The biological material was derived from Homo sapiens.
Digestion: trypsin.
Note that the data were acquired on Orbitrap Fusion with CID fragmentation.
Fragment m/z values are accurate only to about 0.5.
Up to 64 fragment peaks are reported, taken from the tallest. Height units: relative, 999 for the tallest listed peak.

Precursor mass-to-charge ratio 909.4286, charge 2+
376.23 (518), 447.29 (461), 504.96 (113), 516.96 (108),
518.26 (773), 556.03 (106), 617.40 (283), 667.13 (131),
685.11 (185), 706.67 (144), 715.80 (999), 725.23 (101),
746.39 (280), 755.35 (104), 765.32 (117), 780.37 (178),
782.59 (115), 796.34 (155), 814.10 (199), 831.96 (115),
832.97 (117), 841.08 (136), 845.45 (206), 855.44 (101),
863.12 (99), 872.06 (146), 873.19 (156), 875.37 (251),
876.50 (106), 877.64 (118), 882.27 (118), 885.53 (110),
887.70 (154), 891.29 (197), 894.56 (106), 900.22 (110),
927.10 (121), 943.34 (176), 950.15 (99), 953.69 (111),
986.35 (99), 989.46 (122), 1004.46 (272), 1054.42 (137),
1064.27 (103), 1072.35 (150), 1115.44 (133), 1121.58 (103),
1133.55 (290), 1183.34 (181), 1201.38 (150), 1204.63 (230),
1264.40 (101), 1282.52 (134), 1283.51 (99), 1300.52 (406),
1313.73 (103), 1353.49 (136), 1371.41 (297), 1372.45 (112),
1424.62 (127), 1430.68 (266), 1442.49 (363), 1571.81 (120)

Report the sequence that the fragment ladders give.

At charge 2+, a precursor m/z of 909.4286 gives a neutral mass of 1816.843 Da.

From a start of water plus a proton (19.018), the y ions read from the C-terminal end:
y1 376.23: +357.21 = K(+229.16)
y2 447.29: +71.06 = A
y3 518.26: +70.97 = A
y4 617.40: +99.14 = V
y5 746.39: +128.99 = E
y6 875.37: +128.98 = E
y7 1004.46: +129.09 = E
y8 1133.55: +129.09 = E
y9 1204.63: +71.08 = A
y11 1430.68: +226.05 = a mass that would fit E + P, or L/I + L/I
Delta (MH+ - last y): 387.17 = an unread stretch

b-ion series, N-terminus onward, starting at 1.007 (a proton):
b? 685.11: +684.10 = an unread stretch
b? 943.34: +258.23 = possibly E + E
b? 1072.35: +129.01 = E
b? 1201.38: +129.03 = E
b? 1300.52: +99.14 = V
b? 1371.41: +70.89 = A
b? 1442.49: +71.08 = A
Last b ion to MH+ minus water: 357.35 = K(+229.16)

Partial sequence: [gap 387.17][gap 226.05]AEEEEVAAK[+229.1629].

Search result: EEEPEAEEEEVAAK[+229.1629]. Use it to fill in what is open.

387.17: EEE, 387.128 by calculation
226.05: PE, 226.095 by calculation
Peptide mass: 1816.842 Da (calculated).

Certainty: 0.99
Fragment assignments: 376.23 y1, 447.29 y2, 518.26 y3, 617.40 y4, 667.13 b6-H2O, 685.11 b6, 715.80 y11(2+), 746.39 y5, 780.37 y12(2+), 796.34 b7-H2O, 875.37 y6, 876.50 y6 M+1, 900.22 precursor-H2O(2+), 943.34 b8, 1004.46 y7, 1054.42 b9-H2O, 1072.35 b9, 1133.55 y8, 1183.34 b10-H2O, 1201.38 b10, 1204.63 y9, 1282.52 b11-H2O, 1283.51 b11-H2O M+1, 1300.52 b11, 1353.49 b12-H2O, 1371.41 b12, 1372.45 b12 M+1, 1430.68 y11, 1442.49 b13